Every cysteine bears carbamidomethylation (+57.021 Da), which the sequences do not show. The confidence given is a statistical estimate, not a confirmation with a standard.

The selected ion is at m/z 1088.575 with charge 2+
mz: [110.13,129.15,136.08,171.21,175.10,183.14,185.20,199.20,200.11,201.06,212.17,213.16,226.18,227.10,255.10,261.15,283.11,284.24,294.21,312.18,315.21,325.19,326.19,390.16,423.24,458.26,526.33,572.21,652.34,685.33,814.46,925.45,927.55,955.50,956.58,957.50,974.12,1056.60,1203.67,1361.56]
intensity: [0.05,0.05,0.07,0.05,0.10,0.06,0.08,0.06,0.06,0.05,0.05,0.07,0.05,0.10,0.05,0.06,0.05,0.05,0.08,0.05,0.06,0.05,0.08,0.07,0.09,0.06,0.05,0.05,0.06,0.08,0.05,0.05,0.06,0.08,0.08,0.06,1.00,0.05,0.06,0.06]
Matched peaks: y_1 +R (175.10) | y_4 +ALV (458.26) | y_5 +N (572.21) | y_6 +L (685.33) | y_7 +E (814.46) | y_8 +L (927.55) | y_9 +E (1056.60) | y_10 +F (1203.67) | y_16^2+ (925.45) | y_17^2+ +P (974.12) | b_2 +GA (129.15) | b_7 (652.34) | y_3-H2O^2+ (185.20) | b_3-H2O (212.17) | b_10-H2O (955.50) | Imm-Y (136.08)
Hits:
1. GATPPVEYSAFELELNALVR (prob. 99%)
Modifications: none
Molecular formula: C99H154N24O31
Calculated mass: 2175.1212 Da
Share of listed intensity explained: 57%
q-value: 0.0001
Observed mass: 2175.135 Da
Residues the ladder does not order: G1-A2, P5-E7, Y8-A10, A17-V19

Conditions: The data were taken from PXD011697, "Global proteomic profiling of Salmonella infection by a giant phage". Organism of origin: Salmonella phage SPN3US. Sample conditions: material: cells; medium: M9CA medium with glucose. Digestion was done with trypsin. MS used: Orbitrap Fusion Lumos. Fragment m/z values are accurate only to about 0.5.